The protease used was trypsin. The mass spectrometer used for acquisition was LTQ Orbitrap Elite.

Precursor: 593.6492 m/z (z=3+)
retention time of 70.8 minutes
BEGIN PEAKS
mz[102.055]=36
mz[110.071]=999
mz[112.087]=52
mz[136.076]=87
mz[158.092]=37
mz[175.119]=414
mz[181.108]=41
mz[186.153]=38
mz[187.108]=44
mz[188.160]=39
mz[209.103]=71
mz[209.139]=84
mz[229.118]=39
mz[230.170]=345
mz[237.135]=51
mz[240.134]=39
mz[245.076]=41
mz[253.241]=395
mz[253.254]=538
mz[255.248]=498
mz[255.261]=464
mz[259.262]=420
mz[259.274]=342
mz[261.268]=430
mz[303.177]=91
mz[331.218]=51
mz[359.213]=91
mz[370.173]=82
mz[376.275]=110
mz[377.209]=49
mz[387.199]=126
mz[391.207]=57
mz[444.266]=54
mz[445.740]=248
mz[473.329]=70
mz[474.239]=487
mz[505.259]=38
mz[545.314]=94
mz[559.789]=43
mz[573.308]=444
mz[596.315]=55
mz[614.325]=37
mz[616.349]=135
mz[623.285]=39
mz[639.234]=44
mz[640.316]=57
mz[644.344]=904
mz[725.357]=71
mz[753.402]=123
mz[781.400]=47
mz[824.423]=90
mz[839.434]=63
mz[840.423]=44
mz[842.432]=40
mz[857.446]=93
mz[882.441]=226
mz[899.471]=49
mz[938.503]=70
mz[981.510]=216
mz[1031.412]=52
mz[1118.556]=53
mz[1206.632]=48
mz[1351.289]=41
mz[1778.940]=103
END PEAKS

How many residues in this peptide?
A total of 13 residues.

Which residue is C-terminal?
It is arginine (R).

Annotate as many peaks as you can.
175.12 [y1 +R] | 387.20 [y3 +PD] | 899.47 [y7] | 1206.63 [y10 +AHV] | 359.21 [b1 +(tmt)-E] | 474.24 [b2 +D] | 573.31 [b3 +V] | 644.34 [b4 +A] | 781.40 [b5 +H] | 391.21 [b5^2+] | 505.26 [b7^2+ +VE] | 158.09 [y1-NH3] | 370.17 [y3-NH3] | 640.32 [y5-NH3] | 753.40 [y6-NH3] | 377.21 [y6-NH3^2+] | 882.44 [y7-NH3] | 981.51 [y8-NH3] | 559.79 [y9-NH3^2+] | 331.22 [a1] | 545.31 [a3] | 616.35 [a4] | 1778.94 [parent] | 181.11 [internal AH-CO] | 209.10 [internal AH] | 209.14 [internal HV-CO] | 229.12 [internal VE] | 237.14 [internal HV] | 102.06 [E immonium] | 110.07 [H immonium] | 112.09 [R-NH3 immonium] | 230.17 [tag ion]

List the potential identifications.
{"(tmt)-EDVAHVELNRPDR": "99%"}

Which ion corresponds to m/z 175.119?
Identity of m/z 175.119: y1 - the last residue (R), charge 1+.

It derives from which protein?
Delta(3,5)-Delta(2,4)-dienoyl-CoA isomerase, mitochondrial (MGAL_10B055141, A0A8B6EPU1), residues 48 to 60.

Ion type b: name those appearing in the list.
b1, b2, b3, b4, b5 and b7.